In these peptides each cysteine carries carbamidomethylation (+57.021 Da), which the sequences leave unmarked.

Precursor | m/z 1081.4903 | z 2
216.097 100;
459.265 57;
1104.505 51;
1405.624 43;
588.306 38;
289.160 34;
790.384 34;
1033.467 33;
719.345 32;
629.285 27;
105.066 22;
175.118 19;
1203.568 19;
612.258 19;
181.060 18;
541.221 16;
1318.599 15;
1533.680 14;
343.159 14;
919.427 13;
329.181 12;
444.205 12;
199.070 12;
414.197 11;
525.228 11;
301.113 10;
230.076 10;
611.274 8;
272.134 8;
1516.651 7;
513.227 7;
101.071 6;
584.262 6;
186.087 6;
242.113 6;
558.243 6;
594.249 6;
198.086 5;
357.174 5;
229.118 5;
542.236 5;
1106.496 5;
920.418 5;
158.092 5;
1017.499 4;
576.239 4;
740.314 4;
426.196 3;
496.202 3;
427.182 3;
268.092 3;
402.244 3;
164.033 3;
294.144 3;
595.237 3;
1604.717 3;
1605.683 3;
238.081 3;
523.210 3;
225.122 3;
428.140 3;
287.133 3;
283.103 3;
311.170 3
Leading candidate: SQLDNAQSDVANEAMEGINR (0.99)
Molecular formula: C85H140N28O36S; Precursor mass error: -2.1 ppm; Share of listed intensity explained: 85%; Bonds covered: 18 of 19; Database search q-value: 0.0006; Observed mass: 2160.966 Da; Stretches of unproven order: S1-Q2
Fragment annotation:
216.097 100 [b2];
459.265 57 [y4];
1104.505 51 [y10];
1405.624 43 [y13];
588.306 38 [y5];
289.160 34 [y2];
790.384 34 [y7];
1033.467 33 [y9];
719.345 32 [y6];
629.285 27 [b6];
105.066 22 [none];
175.118 19 [y1];
1203.568 19 [y11];
612.258 19 [b6-NH3];
181.060 18 [none];
541.221 16 [b5-NH3];
1318.599 15 [y12];
1533.680 14 [y14];
343.159 14 [internal LDN];
919.427 13 [y8];
329.181 12 [b3];
444.205 12 [b4];
199.070 12 [b2-NH3];
414.197 11 [internal LDNA];
525.228 11 [none];
301.113 10 [internal DNA];
230.076 10 [internal DN];
611.274 8 [b6-H2O];
272.134 8 [y2-NH3];
1516.651 7 [y14-NH3];
513.227 7 [none];
101.071 6 [imm(Q)];
584.262 6 [none];
186.087 6 [internal NA];
242.113 6 [none];
558.243 6 [b5];
594.249 6 [none];
198.086 5 [b2-H2O];
357.174 5 [internal QLD];
229.118 5 [internal LD];
542.236 5 [none];
1106.496 5 [none];
920.418 5 [none];
158.092 5 [y1-NH3];
1017.499 4 [none];
576.239 4 [none];
740.314 4 [b7-NH3];
426.196 3 [b4-H2O];
496.202 3 [none];
427.182 3 [b4-NH3];
268.092 3 [none];
402.244 3 [y3];
164.033 3 [none];
294.144 3 [none];
595.237 3 [none];
1604.717 3 [y15];
1605.683 3 [none];
238.081 3 [none];
523.210 3 [none];
225.122 3 [none];
428.140 3 [none];
287.133 3 [internal AQS];
283.103 3 [none];
311.170 3 [b3-H2O]

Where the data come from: The peptides come from proteins digested with trypsin. Instrument | Q Exactive. Fragments with a clear isotope pattern were recalculated as singly charged ions.